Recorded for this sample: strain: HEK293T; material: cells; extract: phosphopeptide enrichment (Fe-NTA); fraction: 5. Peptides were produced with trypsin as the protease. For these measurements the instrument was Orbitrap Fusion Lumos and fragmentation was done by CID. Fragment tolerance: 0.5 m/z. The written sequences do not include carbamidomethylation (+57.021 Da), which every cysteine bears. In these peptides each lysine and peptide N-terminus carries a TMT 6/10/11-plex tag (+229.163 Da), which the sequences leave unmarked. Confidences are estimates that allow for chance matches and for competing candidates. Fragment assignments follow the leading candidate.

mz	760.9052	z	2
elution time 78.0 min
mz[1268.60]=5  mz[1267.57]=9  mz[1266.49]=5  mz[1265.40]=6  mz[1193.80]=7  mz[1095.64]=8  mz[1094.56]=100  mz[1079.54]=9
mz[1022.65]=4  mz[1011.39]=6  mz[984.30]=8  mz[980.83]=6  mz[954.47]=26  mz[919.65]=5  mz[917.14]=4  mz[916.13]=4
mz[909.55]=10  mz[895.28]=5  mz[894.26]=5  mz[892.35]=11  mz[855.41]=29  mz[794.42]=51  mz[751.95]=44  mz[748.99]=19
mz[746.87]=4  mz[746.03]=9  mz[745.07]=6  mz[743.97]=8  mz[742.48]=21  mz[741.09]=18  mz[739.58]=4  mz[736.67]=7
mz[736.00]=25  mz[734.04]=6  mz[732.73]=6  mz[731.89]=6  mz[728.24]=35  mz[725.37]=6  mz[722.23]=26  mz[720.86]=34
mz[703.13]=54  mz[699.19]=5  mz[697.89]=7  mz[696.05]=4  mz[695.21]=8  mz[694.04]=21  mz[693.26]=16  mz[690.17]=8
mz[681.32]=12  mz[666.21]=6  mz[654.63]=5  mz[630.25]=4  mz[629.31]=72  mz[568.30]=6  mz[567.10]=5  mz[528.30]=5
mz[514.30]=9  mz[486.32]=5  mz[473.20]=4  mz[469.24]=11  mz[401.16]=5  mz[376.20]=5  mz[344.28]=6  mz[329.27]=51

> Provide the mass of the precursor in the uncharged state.
1519.796 Da, found by subtracting 1.00728 from the m/z and multiplying the difference by 2.

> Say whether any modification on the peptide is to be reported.
Yes - phosphorylation on T9.

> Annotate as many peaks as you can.
329.27	y3 +PGR
567.10	y5 +GT(ph)
666.21	y6 +V
892.35	y8 +IL
344.28	b1 +N
401.16	b2 +G
514.30	b3 +I
629.31	b4 +D
742.48	b5 +I
855.41	b6 +L
954.47	b7 +V
1011.39	b8 +G
469.24	y5-H3PO4
568.30	y6-H3PO4
681.32	y7-H3PO4
794.42	y8-H3PO4
909.55	y9-H3PO4
1022.65	y10-H3PO4
1079.54	y11-H3PO4
725.37	b5-NH3
1094.56	b9-H3PO4
486.32	a3
751.95	precursor-H2O²⁺
630.25	b4 M+1
1095.64	b9-H3PO4 M+1

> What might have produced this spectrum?
NGIDILVGT(ph)PGR
Chance of being right: 0.99